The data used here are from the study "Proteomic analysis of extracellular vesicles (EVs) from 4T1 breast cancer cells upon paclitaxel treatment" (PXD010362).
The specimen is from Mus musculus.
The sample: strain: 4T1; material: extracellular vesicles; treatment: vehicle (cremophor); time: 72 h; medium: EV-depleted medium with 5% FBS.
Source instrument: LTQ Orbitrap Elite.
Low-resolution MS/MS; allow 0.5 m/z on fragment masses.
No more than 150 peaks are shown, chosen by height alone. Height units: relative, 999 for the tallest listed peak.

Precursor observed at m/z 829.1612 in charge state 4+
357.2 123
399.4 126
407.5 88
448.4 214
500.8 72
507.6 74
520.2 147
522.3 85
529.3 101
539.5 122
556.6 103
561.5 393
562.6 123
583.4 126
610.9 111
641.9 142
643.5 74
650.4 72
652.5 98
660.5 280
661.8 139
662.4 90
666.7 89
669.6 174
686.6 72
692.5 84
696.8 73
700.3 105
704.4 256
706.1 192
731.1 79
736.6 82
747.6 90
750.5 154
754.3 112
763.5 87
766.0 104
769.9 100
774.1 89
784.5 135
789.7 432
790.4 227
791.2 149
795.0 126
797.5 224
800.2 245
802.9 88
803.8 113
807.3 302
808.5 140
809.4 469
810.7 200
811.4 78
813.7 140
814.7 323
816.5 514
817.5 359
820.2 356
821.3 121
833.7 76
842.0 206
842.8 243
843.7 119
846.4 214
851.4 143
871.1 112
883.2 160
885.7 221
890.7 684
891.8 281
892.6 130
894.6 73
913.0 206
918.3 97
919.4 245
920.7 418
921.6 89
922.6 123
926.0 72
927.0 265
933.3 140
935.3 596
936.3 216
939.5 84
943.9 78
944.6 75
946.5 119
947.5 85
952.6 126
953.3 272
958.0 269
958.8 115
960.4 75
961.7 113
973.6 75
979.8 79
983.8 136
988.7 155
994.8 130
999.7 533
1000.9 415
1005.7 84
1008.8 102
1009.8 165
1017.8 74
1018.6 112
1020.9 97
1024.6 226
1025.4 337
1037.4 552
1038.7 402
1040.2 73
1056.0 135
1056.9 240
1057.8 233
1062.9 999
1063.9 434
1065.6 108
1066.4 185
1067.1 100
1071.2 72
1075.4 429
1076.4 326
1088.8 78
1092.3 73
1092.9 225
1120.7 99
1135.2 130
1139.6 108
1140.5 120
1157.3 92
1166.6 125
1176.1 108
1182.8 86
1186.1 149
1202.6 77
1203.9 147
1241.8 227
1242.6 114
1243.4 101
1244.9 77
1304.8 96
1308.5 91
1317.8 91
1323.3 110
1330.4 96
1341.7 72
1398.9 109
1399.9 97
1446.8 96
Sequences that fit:
1. KDAQILYNAGENKWGTDEDKFTEVLC[+57.0215]LR	very strong, 99%
Formula: C145H225N39O48S; Theoretical neutral mass: 3312.6085 Da; Precursor mass error: +2.2 ppm; Protein: Annexin A3 (Anxa3, O35639)
Matched peaks:
448.4,y3
561.5,y4
562.6,y4 13C
643.5,y5-NH3
652.5,b6-NH3
660.5,y5
669.6,b6
789.7,y6
816.5,b14 2+
890.7,y7
891.8,y7 13C
935.3,y15 2+
953.3,b17 2+
1062.9,y27 3+
1075.4,b19 2+
1120.7,y18 2+
1241.8,y21 2+
1317.8,b12
1323.3,y22 2+